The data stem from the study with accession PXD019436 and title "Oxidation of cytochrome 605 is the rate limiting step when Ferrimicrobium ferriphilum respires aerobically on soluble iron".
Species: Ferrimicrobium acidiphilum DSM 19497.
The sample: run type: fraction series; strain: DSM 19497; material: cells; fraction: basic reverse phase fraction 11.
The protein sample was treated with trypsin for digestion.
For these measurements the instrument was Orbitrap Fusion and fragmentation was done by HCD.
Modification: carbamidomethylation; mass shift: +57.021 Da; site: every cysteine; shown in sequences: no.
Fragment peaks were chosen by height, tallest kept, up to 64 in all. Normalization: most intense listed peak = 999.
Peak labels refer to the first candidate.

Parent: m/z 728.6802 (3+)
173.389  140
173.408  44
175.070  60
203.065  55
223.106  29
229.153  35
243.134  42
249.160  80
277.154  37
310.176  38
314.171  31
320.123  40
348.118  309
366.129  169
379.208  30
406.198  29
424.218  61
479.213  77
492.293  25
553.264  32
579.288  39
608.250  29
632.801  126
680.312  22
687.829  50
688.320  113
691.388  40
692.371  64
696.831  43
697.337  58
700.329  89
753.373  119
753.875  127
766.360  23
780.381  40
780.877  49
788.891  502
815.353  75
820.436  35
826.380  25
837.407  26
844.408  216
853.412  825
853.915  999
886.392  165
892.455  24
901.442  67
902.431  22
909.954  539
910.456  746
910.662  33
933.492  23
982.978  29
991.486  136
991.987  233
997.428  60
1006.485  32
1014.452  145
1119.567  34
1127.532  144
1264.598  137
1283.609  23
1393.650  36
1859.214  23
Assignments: y2 (310.176), y3 (424.218), y4 (553.264), y5 (700.329), y6 (815.353), y7 (886.392), y8 (1014.452), y9 (1127.532), y10 (1264.598), y10++ (632.801), y11++ (696.831), y12++ (753.373), y13++ (788.891), y14++ (853.412), y15++ (909.954), y16++ (991.486), b2 (203.065), b3 (366.129), b4 (479.213), b5 (608.250), y8-NH3 (997.428), y11-H2O++ (687.829), y11-NH3++ (688.320), y13-NH3++ (780.381), y14-H2O++ (844.408), y15-NH3++ (901.442), y16-NH3++ (982.978), b3-H2O (348.118), b8-H2O (902.431), a2 (175.070), internal LE (243.134), internal YL-CO (249.160), internal YL (277.154), internal LEA (314.171), internal LQH (379.208), internal YLE (406.198), internal LQHL (492.293), y11++ isotope (697.337), y12++ isotope (753.875), y13-NH3++ isotope (780.877), y14++ isotope (853.915), y15++ isotope (910.456), y16++ isotope (991.987)
Top hit: DSYLEALQHLQADFENYK - 0.99
Modifications: none
Chemical formula: C98H142N24O33
Calculated mass: 2183.0171 Da
Mass error: +0.8 ppm
Intensity explained: 90%
Cleavages seen: 15 of 17